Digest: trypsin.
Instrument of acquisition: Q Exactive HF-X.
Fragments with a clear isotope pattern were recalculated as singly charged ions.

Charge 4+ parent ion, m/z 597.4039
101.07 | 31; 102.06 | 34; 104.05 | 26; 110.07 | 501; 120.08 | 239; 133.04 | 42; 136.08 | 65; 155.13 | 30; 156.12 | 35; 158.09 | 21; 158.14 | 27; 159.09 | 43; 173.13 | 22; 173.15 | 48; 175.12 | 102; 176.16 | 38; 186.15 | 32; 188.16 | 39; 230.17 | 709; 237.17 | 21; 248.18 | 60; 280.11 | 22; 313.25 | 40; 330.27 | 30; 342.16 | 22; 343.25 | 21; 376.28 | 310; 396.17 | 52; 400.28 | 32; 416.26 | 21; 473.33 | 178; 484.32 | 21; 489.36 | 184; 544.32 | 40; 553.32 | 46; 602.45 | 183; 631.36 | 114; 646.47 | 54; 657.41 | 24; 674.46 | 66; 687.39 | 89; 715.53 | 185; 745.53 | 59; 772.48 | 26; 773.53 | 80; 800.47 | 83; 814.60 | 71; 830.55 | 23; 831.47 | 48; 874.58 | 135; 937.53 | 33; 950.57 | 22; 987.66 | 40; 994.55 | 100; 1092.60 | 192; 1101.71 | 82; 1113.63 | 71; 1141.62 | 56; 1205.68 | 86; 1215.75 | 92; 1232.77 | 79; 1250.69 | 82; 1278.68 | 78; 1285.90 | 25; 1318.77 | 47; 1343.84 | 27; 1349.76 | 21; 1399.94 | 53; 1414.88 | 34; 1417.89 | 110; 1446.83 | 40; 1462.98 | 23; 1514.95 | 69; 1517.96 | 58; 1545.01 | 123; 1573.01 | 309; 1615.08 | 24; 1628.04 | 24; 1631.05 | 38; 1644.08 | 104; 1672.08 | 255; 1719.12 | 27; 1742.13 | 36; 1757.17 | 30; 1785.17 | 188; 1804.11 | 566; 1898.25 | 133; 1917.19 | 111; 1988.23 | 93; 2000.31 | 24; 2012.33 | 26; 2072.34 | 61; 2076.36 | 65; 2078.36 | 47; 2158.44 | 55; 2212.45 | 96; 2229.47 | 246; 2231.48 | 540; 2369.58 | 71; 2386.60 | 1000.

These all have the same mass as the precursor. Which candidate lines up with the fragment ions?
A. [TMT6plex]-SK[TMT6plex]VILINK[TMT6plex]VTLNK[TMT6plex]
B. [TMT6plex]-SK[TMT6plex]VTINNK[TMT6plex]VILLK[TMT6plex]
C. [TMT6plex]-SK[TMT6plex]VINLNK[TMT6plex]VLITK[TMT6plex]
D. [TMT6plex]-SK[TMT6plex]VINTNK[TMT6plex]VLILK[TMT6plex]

Option B.

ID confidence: 99%
Labelled peaks:
ion	m/z
cleaved tag	230.17
y1	376.28
y2	489.36
y3	602.45
a2	646.47
b2	674.46
y4	715.53
a3	745.53
b3	773.53
y5	814.60
b4	874.58
b5	987.66
b6	1101.71
b7	1215.75
y7	1285.90
y8	1399.94
a8	1545.01
b8	1573.01
a9	1644.08
b9	1672.08
a10	1757.17
b10	1785.17
b11	1898.25
p	2386.60